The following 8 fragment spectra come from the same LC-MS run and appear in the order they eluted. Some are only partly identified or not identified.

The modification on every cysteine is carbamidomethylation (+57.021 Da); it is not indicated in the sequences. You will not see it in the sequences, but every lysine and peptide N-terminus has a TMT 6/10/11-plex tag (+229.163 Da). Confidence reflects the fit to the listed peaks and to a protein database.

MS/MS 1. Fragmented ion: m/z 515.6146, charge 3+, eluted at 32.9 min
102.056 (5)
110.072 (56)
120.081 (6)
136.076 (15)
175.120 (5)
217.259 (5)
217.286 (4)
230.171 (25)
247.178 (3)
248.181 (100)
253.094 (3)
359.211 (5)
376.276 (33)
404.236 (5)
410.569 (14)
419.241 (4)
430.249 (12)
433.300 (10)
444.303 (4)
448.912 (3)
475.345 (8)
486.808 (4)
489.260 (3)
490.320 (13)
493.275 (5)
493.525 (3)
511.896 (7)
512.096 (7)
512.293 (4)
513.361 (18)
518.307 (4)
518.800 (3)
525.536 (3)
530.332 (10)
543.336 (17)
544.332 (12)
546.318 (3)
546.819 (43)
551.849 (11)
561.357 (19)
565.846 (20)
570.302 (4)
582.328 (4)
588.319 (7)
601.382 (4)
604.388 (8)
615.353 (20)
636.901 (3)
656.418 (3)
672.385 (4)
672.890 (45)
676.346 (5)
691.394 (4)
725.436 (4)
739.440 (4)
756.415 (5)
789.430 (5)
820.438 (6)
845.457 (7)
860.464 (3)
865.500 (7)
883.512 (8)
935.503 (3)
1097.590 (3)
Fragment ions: {"175.120": "y1 +R", "419.241": "y3 +PF", "676.346": "y5 +EQ", "789.430": "y6 +L", "860.464": "y7 +A", "404.236": "b2 +SS", "588.319": "b4 +PS", "756.415": "b6 +PA", "570.302": "b4-H2O", "102.056": "Imm-E", "120.081": "Imm-F", "230.171": "tag ion"}
Likeliest peptide: SSPSPALEQPFR
Posterior probability: 0.90
Modified residues: only the fixed ones
Share of listed intensity explained: 11%
Bonds covered: 7 of 11
Taxon: Rattus norvegicus
Precursor neutral mass: 1543.822 Da
Residues whose order the peaks leave open: S1-S2, P3-S4, E8-Q9, P10-F11

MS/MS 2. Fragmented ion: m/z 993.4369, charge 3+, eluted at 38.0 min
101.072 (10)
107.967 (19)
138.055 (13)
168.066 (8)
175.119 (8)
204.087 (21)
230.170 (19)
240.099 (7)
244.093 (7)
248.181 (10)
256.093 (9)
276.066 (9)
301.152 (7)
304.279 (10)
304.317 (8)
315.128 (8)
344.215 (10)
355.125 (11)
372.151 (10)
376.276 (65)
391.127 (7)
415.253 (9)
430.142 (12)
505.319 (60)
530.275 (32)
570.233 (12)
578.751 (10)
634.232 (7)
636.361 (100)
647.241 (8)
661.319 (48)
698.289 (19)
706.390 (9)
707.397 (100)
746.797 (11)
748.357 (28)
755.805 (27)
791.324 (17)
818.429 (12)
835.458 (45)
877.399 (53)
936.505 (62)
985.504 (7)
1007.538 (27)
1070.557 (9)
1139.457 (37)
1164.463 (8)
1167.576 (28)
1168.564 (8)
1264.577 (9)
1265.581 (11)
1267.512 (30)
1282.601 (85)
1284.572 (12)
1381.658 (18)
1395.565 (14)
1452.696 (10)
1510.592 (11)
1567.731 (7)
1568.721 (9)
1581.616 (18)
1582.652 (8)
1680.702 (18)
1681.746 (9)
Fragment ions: {"376.276": "y1 +K", "505.319": "y2 +E", "636.361": "y3 +M", "707.397": "y4 +A", "835.458": "y5 +Q", "936.505": "y6 +T", "1007.538": "y7 +A", "1167.576": "y8 +C", "1282.601": "y9 +D", "1381.658": "y10 +V", "1452.696": "y11 +A", "1567.731": "y12 +D", "344.215": "b1 +N", "415.253": "b2 +A", "530.275": "b3 +D", "818.429": "y5-NH3", "1264.577": "y9-H2O", "1265.581": "y9-NH3", "244.093": "int(QD)", "276.066": "int(DC)", "301.152": "int(ATQ)", "315.128": "int(QDA)", "372.151": "int(QQD)", "391.127": "int(DM(ox)Q)", "101.072": "Imm-Q", "230.170": "tag ion", "1568.721": "y12 M+1"}
Likeliest peptide: NADM(ox)SEDM(ox)QQDAVDCATQAMEK
Posterior probability: 0.98
Modified residues: oxidation on M4 and oxidation on M8
Share of listed intensity explained: 57%
Bonds covered: 15 of 21
Taxon: Rattus norvegicus
Precursor neutral mass: 2977.289 Da
Residues whose order the peaks leave open: M4-Q10

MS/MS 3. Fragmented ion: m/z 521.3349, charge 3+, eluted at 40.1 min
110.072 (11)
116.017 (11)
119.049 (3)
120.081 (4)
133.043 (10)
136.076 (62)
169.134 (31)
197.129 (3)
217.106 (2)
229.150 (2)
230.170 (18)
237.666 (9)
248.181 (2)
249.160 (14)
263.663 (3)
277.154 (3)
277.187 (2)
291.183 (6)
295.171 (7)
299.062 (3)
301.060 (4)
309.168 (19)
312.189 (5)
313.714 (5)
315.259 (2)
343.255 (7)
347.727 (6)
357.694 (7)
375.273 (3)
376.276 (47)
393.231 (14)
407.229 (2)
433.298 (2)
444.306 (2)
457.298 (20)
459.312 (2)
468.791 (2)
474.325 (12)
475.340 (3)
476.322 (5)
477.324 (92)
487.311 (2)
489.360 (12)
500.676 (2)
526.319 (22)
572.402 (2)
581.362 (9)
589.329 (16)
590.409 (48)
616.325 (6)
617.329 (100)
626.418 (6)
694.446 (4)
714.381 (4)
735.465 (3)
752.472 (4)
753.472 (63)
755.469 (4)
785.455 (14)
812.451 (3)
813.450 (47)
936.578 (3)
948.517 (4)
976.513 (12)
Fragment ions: {"376.276": "y1 +K", "489.360": "y2 +L", "626.418": "y3 +H", "313.714": "y3^2+", "755.469": "y4 +E", "343.255": "b1 +L", "444.306": "b2 +T", "581.362": "b3 +H", "291.183": "b3^2+", "694.446": "b4 +L", "347.727": "b4^2+", "936.578": "b6 +IE", "468.791": "b6^2+", "315.259": "a1", "110.072": "Imm-H", "230.170": "tag ion"}
Likeliest peptide: LTHLIEHLK
Posterior probability: 0.90
Modified residues: only the fixed ones
Share of listed intensity explained: 17%
Bonds covered: 8 of 8
Taxon: Rattus norvegicus
Precursor neutral mass: 1560.983 Da
Residues whose order the peaks leave open: none

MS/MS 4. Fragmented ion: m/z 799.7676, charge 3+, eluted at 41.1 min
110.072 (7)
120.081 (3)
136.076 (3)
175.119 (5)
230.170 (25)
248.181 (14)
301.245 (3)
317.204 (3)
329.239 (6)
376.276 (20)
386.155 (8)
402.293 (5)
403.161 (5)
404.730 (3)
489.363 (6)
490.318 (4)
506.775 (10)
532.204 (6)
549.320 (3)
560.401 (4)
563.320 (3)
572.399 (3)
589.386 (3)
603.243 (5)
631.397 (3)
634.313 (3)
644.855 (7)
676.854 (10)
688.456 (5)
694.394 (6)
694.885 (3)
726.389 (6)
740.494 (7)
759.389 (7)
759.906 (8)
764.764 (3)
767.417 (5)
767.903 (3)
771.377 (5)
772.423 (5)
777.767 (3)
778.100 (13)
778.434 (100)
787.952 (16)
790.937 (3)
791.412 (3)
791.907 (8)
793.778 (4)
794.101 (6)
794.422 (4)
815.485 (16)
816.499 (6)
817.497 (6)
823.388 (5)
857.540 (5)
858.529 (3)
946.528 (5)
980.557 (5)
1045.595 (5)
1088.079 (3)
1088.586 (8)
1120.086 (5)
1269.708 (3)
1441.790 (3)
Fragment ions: {"376.276": "y1 +K", "490.318": "y2 +N", "589.386": "y3 +V", "815.485": "y5 +PE", "946.528": "y6 +M", "1045.595": "y7 +V", "787.952": "y10^2+ +GKD", "317.204": "b1 +S", "823.388": "b5", "676.854": "b8^2+ +GKD", "726.389": "b9^2+ +V", "791.907": "b10^2+ +M", "759.389": "b5-CH4SO", "402.293": "a2", "549.320": "a3", "778.434": "prec-CH4SO^3+", "794.101": "prec-NH3^3+", "230.170": "tag ion"}
Likeliest peptide: SIM(ox)MDGKDVMPEVNK
Posterior probability: 0.65
Other possibilities: SIMM(ox)DGKDVMPEVNK, 0.35
Too few site-determining ions to place the modification firmly.
Taxon: Rattus norvegicus
Precursor neutral mass: 2396.281 Da

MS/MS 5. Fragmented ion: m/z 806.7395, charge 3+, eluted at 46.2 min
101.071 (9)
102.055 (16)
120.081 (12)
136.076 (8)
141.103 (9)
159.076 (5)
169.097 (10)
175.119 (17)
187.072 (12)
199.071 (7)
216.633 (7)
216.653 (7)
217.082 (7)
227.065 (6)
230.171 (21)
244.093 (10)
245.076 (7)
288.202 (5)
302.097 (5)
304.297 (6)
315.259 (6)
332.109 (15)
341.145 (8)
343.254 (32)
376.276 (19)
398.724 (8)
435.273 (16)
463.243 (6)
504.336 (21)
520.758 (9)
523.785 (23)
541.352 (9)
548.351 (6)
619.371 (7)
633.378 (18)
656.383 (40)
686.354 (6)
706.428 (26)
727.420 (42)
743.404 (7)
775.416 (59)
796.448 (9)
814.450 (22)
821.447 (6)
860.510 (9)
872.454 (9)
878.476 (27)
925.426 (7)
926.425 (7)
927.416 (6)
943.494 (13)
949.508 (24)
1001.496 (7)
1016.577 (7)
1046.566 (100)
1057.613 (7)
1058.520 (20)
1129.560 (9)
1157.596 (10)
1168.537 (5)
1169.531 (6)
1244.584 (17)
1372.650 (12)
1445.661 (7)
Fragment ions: {"175.119": "y1 +R", "288.202": "y2 +L", "435.273": "y3 +F", "548.351": "y4 +I", "706.428": "y6 +SA", "821.447": "y7 +D", "878.476": "y8 +G", "949.508": "y9 +A", "1046.566": "y10 +P", "523.785": "y10^2+", "343.254": "b1 +L", "541.352": "b3 +PT", "656.383": "b4 +D", "727.420": "b5 +A", "814.450": "b6 +S", "943.494": "b7 +E", "1058.520": "b8 +D", "1129.560": "b9 +A", "1244.584": "b10 +D", "1372.650": "b11 +Q", "1157.596": "y11-NH3", "796.448": "b6-H2O", "315.259": "a1", "141.103": "int(PA-CO)", "159.076": "int(AS)", "169.097": "int(PA)", "187.072": "int(DA)", "199.071": "int(TD-H2O)", "217.082": "int(TD)", "227.065": "int(ED-H2O)", "244.093": "int(DQ)", "245.076": "int(ED)", "302.097": "int(DAD)", "332.109": "int(SED)", "341.145": "int(DQP)", "101.071": "Imm-Q", "102.055": "Imm-E", "120.081": "Imm-F", "230.171": "tag ion"}
Likeliest peptide: LPTDASEDADQPAGDSAIFLR
Posterior probability: 0.99
Modified residues: only the fixed ones
Share of listed intensity explained: 71%
Bonds covered: 18 of 20
Taxon: Rattus norvegicus
Precursor neutral mass: 2417.197 Da
Residues whose order the peaks leave open: P2-T3, S16-A17
Likely also present: LPSSEEEESLDINIEGAK, 3+, precursor 806.76. Ions: y1 376.276, y3 504.336, y4 633.378, y6 860.510, b6 872.454, b7 1001.496

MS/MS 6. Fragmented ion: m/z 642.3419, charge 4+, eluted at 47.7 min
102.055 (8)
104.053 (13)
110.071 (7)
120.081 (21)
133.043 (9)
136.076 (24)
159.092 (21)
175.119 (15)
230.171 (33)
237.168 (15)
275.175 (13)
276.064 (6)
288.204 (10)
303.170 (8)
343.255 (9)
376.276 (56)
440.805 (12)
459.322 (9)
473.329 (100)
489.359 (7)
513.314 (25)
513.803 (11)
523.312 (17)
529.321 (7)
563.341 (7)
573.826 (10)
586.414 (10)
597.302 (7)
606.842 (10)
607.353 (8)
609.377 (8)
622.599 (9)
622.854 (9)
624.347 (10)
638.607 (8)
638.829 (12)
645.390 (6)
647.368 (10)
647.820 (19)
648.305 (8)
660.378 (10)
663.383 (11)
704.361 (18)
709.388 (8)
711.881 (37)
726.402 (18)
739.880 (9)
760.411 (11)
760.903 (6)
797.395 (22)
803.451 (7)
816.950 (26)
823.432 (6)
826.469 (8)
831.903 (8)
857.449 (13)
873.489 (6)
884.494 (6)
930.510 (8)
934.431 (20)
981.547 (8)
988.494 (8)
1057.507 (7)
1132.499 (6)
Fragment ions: {"376.276": "y1 +K", "473.329": "y2 +P", "237.168": "y2^2+", "586.414": "y3 +L", "647.820": "b9^2+", "704.361": "b10^2+ +L", "739.880": "b11^2+ +A", "797.395": "b12^2+ +D", "934.431": "b14^2+ +CN", "102.055": "Imm-E", "104.053": "Imm-M", "120.081": "Imm-F", "133.043": "Imm-C(cam)", "230.171": "tag ion"}
Likeliest peptide: RFLDGDEMTLADCNLLPK
Posterior probability: 0.99
Modified residues: only the fixed ones
Share of listed intensity explained: 39%
Bonds covered: 8 of 17
Taxon: Rattus norvegicus
Precursor neutral mass: 2565.338 Da
Residues whose order the peaks leave open: R1-T9, C13-N14

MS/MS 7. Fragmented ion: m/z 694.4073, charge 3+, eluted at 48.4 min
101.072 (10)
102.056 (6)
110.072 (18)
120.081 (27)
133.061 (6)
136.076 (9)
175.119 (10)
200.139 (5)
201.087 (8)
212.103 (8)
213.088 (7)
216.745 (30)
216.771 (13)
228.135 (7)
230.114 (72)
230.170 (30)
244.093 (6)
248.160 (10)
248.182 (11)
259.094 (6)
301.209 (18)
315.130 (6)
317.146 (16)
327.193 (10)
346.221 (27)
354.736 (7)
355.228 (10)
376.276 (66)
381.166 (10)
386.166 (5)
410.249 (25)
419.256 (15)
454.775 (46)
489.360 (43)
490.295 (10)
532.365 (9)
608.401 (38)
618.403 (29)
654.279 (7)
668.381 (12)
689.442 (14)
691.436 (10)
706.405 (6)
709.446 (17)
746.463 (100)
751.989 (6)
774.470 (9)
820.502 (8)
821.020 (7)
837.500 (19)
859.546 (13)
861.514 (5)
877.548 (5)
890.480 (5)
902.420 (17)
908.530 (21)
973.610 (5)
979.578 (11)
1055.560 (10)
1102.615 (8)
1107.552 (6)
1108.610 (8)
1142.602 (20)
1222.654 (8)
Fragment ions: {"376.276": "y1 +K", "489.360": "y2 +L", "618.403": "y3 +E", "689.442": "y4 +A", "746.463": "y5 +G", "859.546": "y6 +I", "1102.615": "y8 +EN", "301.209": "b1 +A", "608.401": "b4 +PPL", "709.446": "b5 +T", "837.500": "b6 +Q", "908.530": "b7 +A", "979.578": "b8 +A", "1108.610": "b9 +E", "1222.654": "b10 +N", "691.436": "b5-H2O", "200.139": "int(NI-CO)", "201.087": "int(AE)", "212.103": "int(TQ-H2O)", "228.135": "int(NI)", "230.114": "int(TQ)", "244.093": "int(EN)", "315.130": "int(AEN)", "386.166": "int(AAEN)", "101.072": "Imm-Q", "102.056": "Imm-E", "230.170": "tag ion"}
Likeliest peptide: APPLTQAAENIGAELK
Posterior probability: 0.99
Modified residues: only the fixed ones
Share of listed intensity explained: 56%
Bonds covered: 13 of 15
Taxon: Rattus norvegicus
Precursor neutral mass: 2080.200 Da
Residues whose order the peaks leave open: P2-L4

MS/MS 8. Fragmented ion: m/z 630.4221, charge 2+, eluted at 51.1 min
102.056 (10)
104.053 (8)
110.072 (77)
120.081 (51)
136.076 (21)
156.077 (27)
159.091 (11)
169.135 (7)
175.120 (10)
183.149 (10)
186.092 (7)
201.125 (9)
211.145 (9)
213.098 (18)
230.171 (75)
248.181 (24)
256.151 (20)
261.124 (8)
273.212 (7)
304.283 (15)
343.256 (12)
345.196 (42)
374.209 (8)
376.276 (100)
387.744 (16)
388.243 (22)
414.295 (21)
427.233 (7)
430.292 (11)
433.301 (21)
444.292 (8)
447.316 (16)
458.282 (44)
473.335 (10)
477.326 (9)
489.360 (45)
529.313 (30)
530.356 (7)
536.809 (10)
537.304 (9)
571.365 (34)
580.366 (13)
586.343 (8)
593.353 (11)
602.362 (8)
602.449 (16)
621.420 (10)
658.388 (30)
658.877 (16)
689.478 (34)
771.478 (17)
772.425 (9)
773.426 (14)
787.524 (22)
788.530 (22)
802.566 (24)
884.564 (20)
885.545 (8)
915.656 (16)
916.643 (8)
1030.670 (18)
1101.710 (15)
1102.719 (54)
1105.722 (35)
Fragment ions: {"376.276": "y1 +K", "489.360": "y2 +L", "602.449": "y3 +L", "689.478": "y4 +S", "802.566": "y5 +L", "915.656": "y6 +I", "345.196": "b1 +D", "458.282": "b2 +I", "571.365": "b3 +L", "658.388": "b4 +S", "771.478": "b5 +L", "884.564": "b6 +L", "430.292": "a2", "621.420": "prec-H2O^2+", "230.171": "tag ion"}
Likeliest peptide: DILSLLK
Posterior probability: 0.90
Other possibilities: DIISLLK, 0.10
The sequence fits with Ile and with Leu.
Modified residues: only the fixed ones
Share of listed intensity explained: 39%
Bonds covered: 6 of 6
Precursor neutral mass: 1258.830 Da
Residues whose order the peaks leave open: none

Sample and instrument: The sample material stems from Rattus norvegicus. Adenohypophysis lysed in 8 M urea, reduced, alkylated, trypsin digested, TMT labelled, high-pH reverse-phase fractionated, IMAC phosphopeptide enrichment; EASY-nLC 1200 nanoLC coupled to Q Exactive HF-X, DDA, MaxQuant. Sample conditions: material: adenohypophysis; multiplexed conditions: negative control and GnRH (gonadorelin) treated. Digestion enzyme: trypsin. The fragmentation method was HCD.